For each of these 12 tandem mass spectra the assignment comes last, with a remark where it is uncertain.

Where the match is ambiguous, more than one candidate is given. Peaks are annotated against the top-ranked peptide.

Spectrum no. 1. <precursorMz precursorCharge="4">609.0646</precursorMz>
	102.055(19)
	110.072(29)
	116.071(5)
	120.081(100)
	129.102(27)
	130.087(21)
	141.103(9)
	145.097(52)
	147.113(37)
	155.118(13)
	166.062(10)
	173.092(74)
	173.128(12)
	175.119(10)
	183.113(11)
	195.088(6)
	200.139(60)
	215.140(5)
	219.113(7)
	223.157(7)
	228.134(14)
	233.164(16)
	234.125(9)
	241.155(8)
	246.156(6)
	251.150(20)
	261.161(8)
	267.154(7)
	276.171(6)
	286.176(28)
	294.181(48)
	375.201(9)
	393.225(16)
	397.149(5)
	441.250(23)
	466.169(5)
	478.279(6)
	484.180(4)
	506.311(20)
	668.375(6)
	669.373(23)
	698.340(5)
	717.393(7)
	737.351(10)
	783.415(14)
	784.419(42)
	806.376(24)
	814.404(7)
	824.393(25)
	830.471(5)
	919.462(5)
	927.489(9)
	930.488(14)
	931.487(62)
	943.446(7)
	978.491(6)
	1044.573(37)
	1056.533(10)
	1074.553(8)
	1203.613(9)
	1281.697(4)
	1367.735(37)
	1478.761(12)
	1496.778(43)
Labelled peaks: 147.113 y1 +K, 294.181 y2 +F, 441.250 y3 +F, 668.375 y5 +NI, 1367.735 y11, 1496.778 y12 +E, 978.491 y17 2+, 228.134 b2 +NI, 478.279 b4 +IH, 737.351 b7 +GSD, 824.393 b8 +S, 129.102 y1-H2O, 130.087 y1-NH3, 276.171 y2-H2O, 1478.761 y12-H2O, 806.376 b8-H2O, 919.462 b9-H2O, 200.139 a2, 195.088 internal-HG, 223.157 internal-IH-CO, 233.164 internal-IF-CO, 251.150 internal-IH, 261.161 internal-IF, 375.201 internal-NIF, 397.149 internal-HGSD, 102.055 imm E, 110.072 imm H, 120.081 imm F
Best match: NIIHGSDSLESAERE[Methyl]INIFFK
Probability: 30%
Not ruled out: NIIHGSDSLESAE[Methyl]REINIFFK (30%); NIIHGSDSLESAER[Methyl]EINIFFK (25%)

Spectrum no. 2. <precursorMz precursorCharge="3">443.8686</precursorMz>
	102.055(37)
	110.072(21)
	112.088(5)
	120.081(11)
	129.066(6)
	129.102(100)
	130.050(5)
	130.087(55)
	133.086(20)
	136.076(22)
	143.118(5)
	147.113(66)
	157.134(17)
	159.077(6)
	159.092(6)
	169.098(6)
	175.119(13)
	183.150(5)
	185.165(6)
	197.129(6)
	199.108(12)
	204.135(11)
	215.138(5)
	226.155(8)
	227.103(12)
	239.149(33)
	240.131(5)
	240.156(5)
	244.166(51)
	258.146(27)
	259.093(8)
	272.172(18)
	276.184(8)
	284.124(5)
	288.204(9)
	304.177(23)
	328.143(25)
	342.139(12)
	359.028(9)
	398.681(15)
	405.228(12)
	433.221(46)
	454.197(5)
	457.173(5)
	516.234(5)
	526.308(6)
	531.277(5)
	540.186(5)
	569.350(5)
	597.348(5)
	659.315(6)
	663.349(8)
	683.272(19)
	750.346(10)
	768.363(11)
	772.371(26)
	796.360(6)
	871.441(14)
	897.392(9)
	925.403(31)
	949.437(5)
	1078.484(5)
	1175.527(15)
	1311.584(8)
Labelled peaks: 147.113 y1 +K, 897.392 y7, 304.177 b2 +RF, 433.221 b3 +E, 683.272 b5 +PE[Cation:Al], 342.139 b5 2+, 796.360 b6 +L, 398.681 b6 2+, 925.403 b7 +E, 129.102 y1-H2O, 130.087 y1-NH3, 258.146 y2-H2O, 516.234 y4-H2O, 454.197 b7-H2O 2+, 276.184 a2, 405.228 a3, 768.363 a6, 102.055 imm E, 112.088 imm R-NH3, 120.081 imm F
Best match: RFEPELEEEK and an aluminium ion in place of three protons (+23.958 Da), position not fixed by the fragments
Probability: 90%

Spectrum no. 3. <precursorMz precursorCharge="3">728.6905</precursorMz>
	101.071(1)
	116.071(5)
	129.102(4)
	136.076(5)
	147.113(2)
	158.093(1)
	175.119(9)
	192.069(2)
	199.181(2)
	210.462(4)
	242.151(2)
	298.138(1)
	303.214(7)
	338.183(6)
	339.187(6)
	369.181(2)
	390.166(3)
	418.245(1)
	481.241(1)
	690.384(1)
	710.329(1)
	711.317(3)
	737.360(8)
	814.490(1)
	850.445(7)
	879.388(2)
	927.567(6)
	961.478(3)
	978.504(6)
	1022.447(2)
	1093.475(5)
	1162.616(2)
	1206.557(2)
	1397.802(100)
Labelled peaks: 175.119 y1 +R, 303.214 y2 +K, 418.245 y3 +D, 737.360 y6 +GFD, 369.181 y6 2+, 850.445 y7 +L, 978.504 y8 +Q, 1162.616 y10 +AI, 879.388 b8, 1022.447 b9 +E[Methyl], 1093.475 b10 +A, 1206.557 b11 +I, 158.093 y1-NH3, 961.478 y8-NH3, 481.241 y8-NH3 2+, 101.071 imm Q, 136.076 imm Y
Best match: KTAENDGYE[Methyl]AIQLGFDDKR
Probability: 80%
Not ruled out: KTAE[Methyl]NDGYEAIQLGFDDKR (5%)

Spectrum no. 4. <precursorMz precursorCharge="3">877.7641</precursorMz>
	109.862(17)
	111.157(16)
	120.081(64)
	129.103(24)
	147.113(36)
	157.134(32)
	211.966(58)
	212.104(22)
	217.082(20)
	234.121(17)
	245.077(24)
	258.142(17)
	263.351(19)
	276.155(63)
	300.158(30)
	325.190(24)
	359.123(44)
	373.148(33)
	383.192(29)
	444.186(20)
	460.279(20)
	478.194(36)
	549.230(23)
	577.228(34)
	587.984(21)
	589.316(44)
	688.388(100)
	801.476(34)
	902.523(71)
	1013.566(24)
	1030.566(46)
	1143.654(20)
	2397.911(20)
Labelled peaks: 147.113 y1 +K, 276.155 y2 +E, 460.279 y4 +AI, 589.316 y5 +E, 688.388 y6 +V, 801.476 y7 +I, 902.523 y8 +T, 1030.566 y9 +Q, 1143.654 y10 +L, 245.077 b2 +DE, 359.123 b4 +GG, 577.228 b6 +FA, 129.103 y1-H2O, 258.142 y2-H2O, 1013.566 y9-NH3, 217.082 a2, 549.230 a6, 212.104 internal-PN, 300.158 internal-VEA, 325.190 internal-PNL, 120.081 imm F
Best match: DEGGFAPNLGSNEEALQTIVEAIEK
Probability: 99%

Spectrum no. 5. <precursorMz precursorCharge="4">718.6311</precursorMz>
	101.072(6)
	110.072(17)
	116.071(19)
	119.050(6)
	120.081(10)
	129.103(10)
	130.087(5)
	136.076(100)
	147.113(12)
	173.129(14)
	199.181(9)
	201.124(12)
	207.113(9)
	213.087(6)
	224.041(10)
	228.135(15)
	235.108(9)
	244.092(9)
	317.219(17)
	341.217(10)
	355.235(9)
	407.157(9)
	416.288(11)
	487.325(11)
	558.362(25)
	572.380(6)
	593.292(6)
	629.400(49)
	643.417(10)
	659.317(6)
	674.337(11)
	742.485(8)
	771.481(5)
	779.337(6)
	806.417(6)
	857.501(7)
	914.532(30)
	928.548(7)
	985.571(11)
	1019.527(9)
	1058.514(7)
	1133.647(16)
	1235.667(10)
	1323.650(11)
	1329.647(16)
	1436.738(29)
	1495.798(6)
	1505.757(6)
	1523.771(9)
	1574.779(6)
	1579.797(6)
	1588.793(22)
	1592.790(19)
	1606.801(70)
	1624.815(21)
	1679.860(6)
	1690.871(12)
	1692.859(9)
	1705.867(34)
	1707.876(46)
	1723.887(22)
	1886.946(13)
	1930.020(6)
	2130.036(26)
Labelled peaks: 147.113 y1 +K, 317.219 y3 +GL, 416.288 y4 +V, 487.325 y5 +A, 558.362 y6 +A, 629.400 y7 +A, 742.485 y8 +I, 914.532 y10 +GD, 985.571 y11 +A, 355.235 b3 +ILQ, 1323.650 b11, 1436.738 b12 +I, 1523.771 b13 +S, 1624.815 b14 +T, 1723.887 b15 +V, 1886.946 b16 +Y, 2130.036 b19 +AGD, 129.103 y1-H2O, 130.087 y1-NH3, 1505.757 b13-H2O, 1606.801 b14-H2O, 1705.867 b15-H2O, 199.181 a2, 173.129 internal-IS-CO, 201.124 internal-IS, 207.113 internal-YA-CO, 228.135 internal-AVG, 235.108 internal-YA, 244.092 internal-AGD, 341.217 internal-AVGL, 407.157 internal-YAGD, 101.072 imm Q, 110.072 imm H, 136.076 imm Y
Best match: ILQMHANSREE[Methyl]ISTVYAGDIAAAVGLK
Probability: 30%
Not ruled out: ILQMHANSRE[Methyl]EISTVYAGDIAAAVGLK (30%); ILQMHANSR[Methyl]EEISTVYAGDIAAAVGLK (25%)

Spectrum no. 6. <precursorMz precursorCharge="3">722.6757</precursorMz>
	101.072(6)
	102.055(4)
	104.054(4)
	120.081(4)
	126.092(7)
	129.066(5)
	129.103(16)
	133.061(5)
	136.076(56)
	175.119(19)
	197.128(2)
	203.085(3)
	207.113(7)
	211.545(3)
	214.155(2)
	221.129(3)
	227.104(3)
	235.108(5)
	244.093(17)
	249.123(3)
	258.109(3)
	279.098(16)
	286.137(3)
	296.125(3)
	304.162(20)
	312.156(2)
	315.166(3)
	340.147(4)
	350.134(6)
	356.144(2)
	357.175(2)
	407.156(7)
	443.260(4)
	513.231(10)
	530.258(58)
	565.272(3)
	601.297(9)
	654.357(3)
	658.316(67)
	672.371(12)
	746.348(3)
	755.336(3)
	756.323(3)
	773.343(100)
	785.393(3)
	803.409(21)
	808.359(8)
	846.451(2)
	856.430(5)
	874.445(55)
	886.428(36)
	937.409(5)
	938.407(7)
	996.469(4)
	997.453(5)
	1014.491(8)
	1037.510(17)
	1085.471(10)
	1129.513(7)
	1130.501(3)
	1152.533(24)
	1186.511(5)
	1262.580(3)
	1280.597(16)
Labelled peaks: 175.119 y1 +R, 304.162 y2 +E, 530.258 y4 +PE, 601.297 y5 +A, 658.316 y6 +G, 773.343 y7 +D, 886.428 y8 +I, 1014.491 y9 +Q, 1129.513 y10 +D, 443.260 b4, 672.371 b7 +GTA, 803.409 b8 +M, 874.445 b9 +A, 1037.510 b10 +Y, 1152.533 b11 +D, 1280.597 b12 +Q, 513.231 y4-NH3, 755.336 y7-H2O, 756.323 y7-NH3, 997.453 y9-NH3, 654.357 b7-H2O, 785.393 b8-H2O, 856.430 b9-H2O, 1262.580 b12-H2O, 746.348 b14-NH3 2+, 846.451 a9, 129.066 internal-GA, 203.085 internal-AM, 207.113 internal-AY-CO, 227.104 internal-PE, 235.108 internal-AY, 244.093 internal-DQ, 279.098 internal-YD, 315.166 internal-SGK[Acetyl], 350.134 internal-AYD, 356.144 internal-PEE, 357.175 internal-DQI, 407.156 internal-YDQ, 101.072 imm Q, 102.055 imm E, 104.054 imm M, 126.092 imm K(ac)-NH3, 136.076 imm Y
Best match: KSGK[Acetyl]GTAMAYDQIDGAPEER
Probability: 90%

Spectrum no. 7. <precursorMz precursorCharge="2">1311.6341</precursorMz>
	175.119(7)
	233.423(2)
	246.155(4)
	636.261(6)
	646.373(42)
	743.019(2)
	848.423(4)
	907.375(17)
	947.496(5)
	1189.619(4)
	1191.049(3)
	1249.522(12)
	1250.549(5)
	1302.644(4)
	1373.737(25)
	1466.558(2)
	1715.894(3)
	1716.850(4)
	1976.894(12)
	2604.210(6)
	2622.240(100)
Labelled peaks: 175.119 y1 +R, 246.155 y2 +A, 646.373 y6, 848.423 y8 +SD, 947.496 y9 +V, 1189.619 y11 +LE, 1373.737 y13 +AI, 1715.894 y16 +NID, 636.261 b5, 907.375 b8 +GVD, 1249.522 b11 +NID, 1976.894 b18, 1302.644 precursor-H2O 2+
Best match: IENQEGVDNIDAILEVSDGLMVAR and a sodium ion in place of a proton (+21.982 Da), position not fixed by the fragments
Probability: 40%

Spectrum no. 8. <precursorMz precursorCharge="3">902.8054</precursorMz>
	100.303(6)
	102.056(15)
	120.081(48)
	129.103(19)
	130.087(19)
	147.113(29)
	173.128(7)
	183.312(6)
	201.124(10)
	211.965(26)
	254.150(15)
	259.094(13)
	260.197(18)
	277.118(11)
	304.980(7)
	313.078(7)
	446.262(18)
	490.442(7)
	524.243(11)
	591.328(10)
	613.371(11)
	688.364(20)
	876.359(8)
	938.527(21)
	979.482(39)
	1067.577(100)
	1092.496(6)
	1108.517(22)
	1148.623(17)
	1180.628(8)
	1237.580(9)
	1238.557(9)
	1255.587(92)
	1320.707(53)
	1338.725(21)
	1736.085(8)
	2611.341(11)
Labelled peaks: 147.113 y1 +K, 260.197 y2 +L, 446.262 y4 +GE, 688.364 y6 +NQ, 979.482 y8 +TW[Trp->Kynurenin], 1108.517 y9 +E, 1255.587 y10 +F, 613.371 b5, 938.527 b8 +PLD, 1067.577 b9 +E, 1338.725 b12 +IAS, 129.103 y1-H2O, 130.087 y1-NH3, 1237.580 y10-H2O, 1238.557 y10-NH3, 1320.707 b12-H2O, 102.056 a1, 173.128 internal-SI-CO, 201.124 internal-SI, 277.118 internal-FE, 120.081 imm F
Best match: ETLRLPLDEIASIFETW[Trp->Kynurenin]NQGELK
Probability: 90%

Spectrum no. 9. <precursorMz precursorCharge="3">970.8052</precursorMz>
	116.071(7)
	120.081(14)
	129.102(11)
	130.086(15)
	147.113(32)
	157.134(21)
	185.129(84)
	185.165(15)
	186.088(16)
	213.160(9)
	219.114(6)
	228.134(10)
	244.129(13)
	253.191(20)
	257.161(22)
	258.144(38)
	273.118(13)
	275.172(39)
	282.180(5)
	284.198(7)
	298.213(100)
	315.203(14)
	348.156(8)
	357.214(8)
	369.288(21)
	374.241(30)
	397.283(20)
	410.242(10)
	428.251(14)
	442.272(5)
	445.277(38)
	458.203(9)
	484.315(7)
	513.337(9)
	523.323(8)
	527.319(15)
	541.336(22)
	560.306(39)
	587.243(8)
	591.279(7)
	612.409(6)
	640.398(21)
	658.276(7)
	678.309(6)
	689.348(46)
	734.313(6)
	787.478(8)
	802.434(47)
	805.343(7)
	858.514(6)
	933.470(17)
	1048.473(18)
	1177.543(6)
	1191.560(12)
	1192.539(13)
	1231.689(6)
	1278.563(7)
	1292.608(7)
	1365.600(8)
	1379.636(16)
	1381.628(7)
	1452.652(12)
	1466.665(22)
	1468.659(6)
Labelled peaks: 147.113 y1 +K, 275.172 y2 +Q, 374.241 y3 +V, 445.277 y4 +A, 560.306 y5 +D, 689.348 y6 +E, 802.434 y7 +L, 933.470 y8 +M, 1191.560 y10 +DE[Methyl], 1292.608 y11 +T, 1379.636 y12 +S, 1466.665 y13 +S, 185.129 b2 +LA, 298.213 b3 +L, 397.283 b4 +V, 484.315 b5 +S, 541.336 b6 +G, 640.398 b7 +V, 787.478 b8 +F, 858.514 b9 +A, 129.102 y1-H2O, 130.086 y1-NH3, 257.161 y2-H2O, 258.144 y2-NH3, 357.214 y3-NH3, 428.251 y4-NH3, 523.323 b6-H2O, 157.134 a2, 369.288 a4, 513.337 a6, 612.409 a7, 185.165 internal-LV-CO, 186.088 internal-GQ, 213.160 internal-LV, 219.114 internal-FA, 228.134 internal-VQ, 244.129 internal-VSG, 273.118 internal-SGQ, 284.198 internal-ALV, 348.156 internal-FAE, 120.081 imm F
Best match: LALVSGVFAESGQNASSTDE[Methyl]MLEDAVQK
Probability: 60%
Not ruled out: LALVSGVFAESGQNASSTD[Methyl]EMLEDAVQK (30%)

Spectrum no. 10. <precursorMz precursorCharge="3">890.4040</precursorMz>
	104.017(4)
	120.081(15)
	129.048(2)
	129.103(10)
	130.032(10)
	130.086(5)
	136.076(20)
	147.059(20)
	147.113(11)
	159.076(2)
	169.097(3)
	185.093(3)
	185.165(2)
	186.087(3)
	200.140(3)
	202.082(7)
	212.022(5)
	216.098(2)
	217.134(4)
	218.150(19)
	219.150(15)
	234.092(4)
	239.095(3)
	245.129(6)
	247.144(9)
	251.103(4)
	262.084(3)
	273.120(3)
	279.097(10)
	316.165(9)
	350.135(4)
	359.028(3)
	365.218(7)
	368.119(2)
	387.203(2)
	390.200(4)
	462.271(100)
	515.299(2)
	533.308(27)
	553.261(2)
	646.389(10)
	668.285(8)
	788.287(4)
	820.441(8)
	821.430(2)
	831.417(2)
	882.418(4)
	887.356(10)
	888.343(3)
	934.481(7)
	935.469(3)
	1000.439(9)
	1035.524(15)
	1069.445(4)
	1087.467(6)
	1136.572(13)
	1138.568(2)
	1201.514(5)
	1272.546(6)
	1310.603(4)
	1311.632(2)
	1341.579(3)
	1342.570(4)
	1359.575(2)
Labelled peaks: 147.113 y1 +K, 218.150 y2 +A, 365.218 y3 +F, 462.271 y4 +P, 533.308 y5 +A, 646.389 y6 +L, 820.441 y7 +C[+71.0371], 934.481 y8 +N, 1035.524 y9 +T, 1136.572 y10 +T, 279.097 b2 +YD, 350.135 b3 +A, 788.287 b7, 887.356 b8 +V, 1000.439 b9 +I, 1087.467 b10 +S, 1201.514 b11 +N, 1272.546 b12 +A, 1359.575 b13 +S, 129.103 y1-H2O, 130.086 y1-NH3, 200.140 y2-H2O, 1069.445 b10-H2O, 1341.579 b13-H2O, 1342.570 b13-NH3, 251.103 a2, 159.076 internal-AS, 169.097 internal-AP, 186.087 internal-NA, 202.082 internal-SN, 216.098 internal-TN, 217.134 internal-PF-CO, 234.092 internal-SC[+71.0371]-CO, 245.129 internal-PF, 262.084 internal-SC[+71.0371], 273.120 internal-SNA, 316.165 internal-APF, 368.119 internal-N[+0.9840]HD, 387.203 internal-APFA, 120.081 imm F, 136.076 imm Y
Best match: YDAAN[+0.9840]HDVISNASC[+71.0371]TTNC[+71.0371]LAPFAK
Probability: 85%

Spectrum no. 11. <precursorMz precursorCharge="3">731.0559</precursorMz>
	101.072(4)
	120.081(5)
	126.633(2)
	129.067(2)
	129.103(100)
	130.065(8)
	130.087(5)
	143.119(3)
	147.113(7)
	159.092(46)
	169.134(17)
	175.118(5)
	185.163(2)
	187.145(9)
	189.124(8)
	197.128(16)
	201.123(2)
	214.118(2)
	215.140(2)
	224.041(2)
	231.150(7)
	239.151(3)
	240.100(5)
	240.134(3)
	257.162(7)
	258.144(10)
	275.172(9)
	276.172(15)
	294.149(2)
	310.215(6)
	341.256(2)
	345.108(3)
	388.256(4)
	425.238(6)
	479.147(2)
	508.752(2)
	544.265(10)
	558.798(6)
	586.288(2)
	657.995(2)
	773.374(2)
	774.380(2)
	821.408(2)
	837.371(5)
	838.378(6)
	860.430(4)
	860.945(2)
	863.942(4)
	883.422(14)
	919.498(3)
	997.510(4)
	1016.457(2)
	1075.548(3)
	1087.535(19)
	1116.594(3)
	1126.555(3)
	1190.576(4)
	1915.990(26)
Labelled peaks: 147.113 y1 +K, 275.172 y2 +Q, 388.256 y3 +I, 1075.548 y9, 1190.576 y10 +D, 860.430 y15 2+, 1915.990 y17 +PV, 276.172 b2 +KF, 1116.594 b10, 558.798 b10 2+, 129.103 y1-H2O, 130.087 y1-NH3, 257.162 y2-H2O, 258.144 y2-NH3, 310.215 internal-PVL, 425.238 internal-PVLN[Deamidated], 101.072 imm Q, 120.081 imm F
Best match: KFPVLN[Deamidated]TSIDDKTDEVIQK
Probability: 80%

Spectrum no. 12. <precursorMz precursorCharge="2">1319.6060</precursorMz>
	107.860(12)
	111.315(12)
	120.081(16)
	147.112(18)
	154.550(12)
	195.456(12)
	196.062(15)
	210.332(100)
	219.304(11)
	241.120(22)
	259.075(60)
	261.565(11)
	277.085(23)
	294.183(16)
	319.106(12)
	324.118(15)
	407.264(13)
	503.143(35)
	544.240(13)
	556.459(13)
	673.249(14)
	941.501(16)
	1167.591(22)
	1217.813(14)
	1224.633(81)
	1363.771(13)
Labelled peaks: 147.112 y1 +K, 294.183 y2 +F, 407.264 y3 +L, 941.501 y7, 1167.591 y9 +PE, 1224.633 y10 +G, 277.085 b2 +EM[Oxidation], 259.075 b2-H2O, 503.143 b4-H2O, 673.249 b6-H2O, 120.081 imm F
Best match: EM[Oxidation]EDLGFSDFNLGPEPE[Methyl]FFLFK
Probability: 35%

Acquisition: The sample derives from Bacillus subtilis subsp. subtilis str. 168. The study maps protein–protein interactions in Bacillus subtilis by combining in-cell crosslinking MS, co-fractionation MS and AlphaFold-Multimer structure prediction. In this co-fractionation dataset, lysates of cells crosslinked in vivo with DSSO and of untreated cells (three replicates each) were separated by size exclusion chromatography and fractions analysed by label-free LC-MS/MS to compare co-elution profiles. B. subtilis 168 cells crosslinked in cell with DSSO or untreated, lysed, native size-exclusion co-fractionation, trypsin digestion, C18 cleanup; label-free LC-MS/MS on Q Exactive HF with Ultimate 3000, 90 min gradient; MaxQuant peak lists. Cleaved with trypsin.